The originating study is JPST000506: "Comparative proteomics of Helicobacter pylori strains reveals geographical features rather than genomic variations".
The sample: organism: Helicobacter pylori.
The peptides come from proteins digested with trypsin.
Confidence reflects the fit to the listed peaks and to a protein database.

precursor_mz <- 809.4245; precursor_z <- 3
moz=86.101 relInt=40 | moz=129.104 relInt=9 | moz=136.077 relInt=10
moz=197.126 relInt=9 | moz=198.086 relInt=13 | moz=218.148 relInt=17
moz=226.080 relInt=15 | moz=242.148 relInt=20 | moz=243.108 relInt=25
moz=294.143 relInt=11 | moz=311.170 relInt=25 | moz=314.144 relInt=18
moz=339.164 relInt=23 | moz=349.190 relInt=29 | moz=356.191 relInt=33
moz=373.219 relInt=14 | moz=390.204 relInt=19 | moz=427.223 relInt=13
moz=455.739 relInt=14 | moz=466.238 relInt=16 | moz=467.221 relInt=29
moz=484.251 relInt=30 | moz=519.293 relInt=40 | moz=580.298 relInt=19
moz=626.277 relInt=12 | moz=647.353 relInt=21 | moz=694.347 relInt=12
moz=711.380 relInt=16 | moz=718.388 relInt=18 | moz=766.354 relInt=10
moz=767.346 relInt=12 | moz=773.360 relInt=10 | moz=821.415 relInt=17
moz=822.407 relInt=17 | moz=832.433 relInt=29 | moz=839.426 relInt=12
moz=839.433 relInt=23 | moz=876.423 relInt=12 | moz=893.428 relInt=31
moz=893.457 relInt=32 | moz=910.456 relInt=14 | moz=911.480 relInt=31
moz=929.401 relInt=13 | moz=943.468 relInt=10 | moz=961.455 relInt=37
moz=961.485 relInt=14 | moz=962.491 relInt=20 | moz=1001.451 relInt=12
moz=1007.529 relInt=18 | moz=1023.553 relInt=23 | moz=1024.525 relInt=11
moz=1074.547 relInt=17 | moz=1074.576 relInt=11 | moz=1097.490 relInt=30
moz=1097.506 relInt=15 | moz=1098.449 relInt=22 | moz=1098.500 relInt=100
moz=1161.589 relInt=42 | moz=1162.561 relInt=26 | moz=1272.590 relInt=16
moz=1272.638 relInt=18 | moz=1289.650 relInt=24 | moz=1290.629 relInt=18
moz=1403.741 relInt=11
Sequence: QNIQLNQALIQSLENAQGLMAK selected as M+1 (50%) / QNIQLNQALIESLENAQGLMAK (40%)
The fragments do not clearly separate these candidates.
Observed mass: 2425.252 Da (M+1 peak)
Peak annotations for the first candidate: y2 (218.148), b2-NH3 (226.080), internal IQ (242.148), b2 (243.108), internal NQA (314.144), b3-NH3 (339.164), y3 (349.190), b3 (356.191), b4-H2O (466.238), b4-NH3 (467.221), b4 (484.251), y5 (519.293), y6 (647.353), b6-NH3 (694.347), b6 (711.380), y7 (718.388), b7-H2O (821.415), b7-NH3 (822.407), y8 (832.433), b7 (839.433), y9-H2O (943.468), y9 (961.485), y9 13C (962.491), b9 (1023.553), y10 (1074.547), y11 (1161.589), y12 (1289.650)